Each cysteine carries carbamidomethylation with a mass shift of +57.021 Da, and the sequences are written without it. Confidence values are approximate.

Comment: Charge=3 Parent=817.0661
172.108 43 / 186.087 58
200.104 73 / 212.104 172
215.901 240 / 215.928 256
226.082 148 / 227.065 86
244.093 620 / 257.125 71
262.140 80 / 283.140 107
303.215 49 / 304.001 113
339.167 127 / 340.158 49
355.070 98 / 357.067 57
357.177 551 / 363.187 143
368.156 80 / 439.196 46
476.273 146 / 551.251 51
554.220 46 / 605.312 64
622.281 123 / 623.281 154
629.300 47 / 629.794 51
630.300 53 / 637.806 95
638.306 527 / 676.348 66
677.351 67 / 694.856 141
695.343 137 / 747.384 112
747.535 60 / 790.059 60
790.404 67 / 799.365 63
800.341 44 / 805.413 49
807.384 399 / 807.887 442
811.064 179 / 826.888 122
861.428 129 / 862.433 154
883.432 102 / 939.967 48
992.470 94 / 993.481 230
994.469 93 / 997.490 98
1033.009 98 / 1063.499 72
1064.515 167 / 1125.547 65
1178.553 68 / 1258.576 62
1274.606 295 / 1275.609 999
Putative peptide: QAGQADLIETSGLTQM(ox)EEIDRK
Confidence: 90%
Chemical formula: C100H169N29O40S | Precursor mass error: -1.5 ppm | Bonds covered: 9 of 21 | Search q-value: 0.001 | From protein: Kinectin 1 (ktn1, E7F049) | Position in protein: 1198-1219 | Residues the ladder does not order: Q1-A2, E9-T14, Q15-D20, R21-K22
Assignments: 811.064 -> p-H2O+++, 1064.515 -> y8, 826.888 -> y14++, 883.432 -> y15++, 1033.009 -> y18++, 997.490 -> y17++, 368.156 -> b4-NH3, 200.104 -> b2, 257.125 -> b3, 1125.547 -> y20++, 303.215 -> y2, 939.967 -> y16++, 554.220 -> b6-NH3, 439.196 -> b5-NH3, 172.108 -> a2
Another precursor seems to contribute: QDLPNAMNAAEITDK/2 at m/z 815.89, with 244.093 -> b2, 262.140 -> y2, 357.177 -> b3, 363.187 -> y3, 476.273 -> y4, 605.312 -> y5, 676.348 -> y6, 747.384 -> y7, 861.428 -> y8, 992.470 -> y9, 1274.606 -> y12

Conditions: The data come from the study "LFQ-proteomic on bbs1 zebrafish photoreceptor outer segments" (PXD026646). The sample was prepared from Danio rerio. The peptides result from digestion with trypsin. Tandem mass spectra were obtained on Q Exactive HF by means of HCD fragmentation.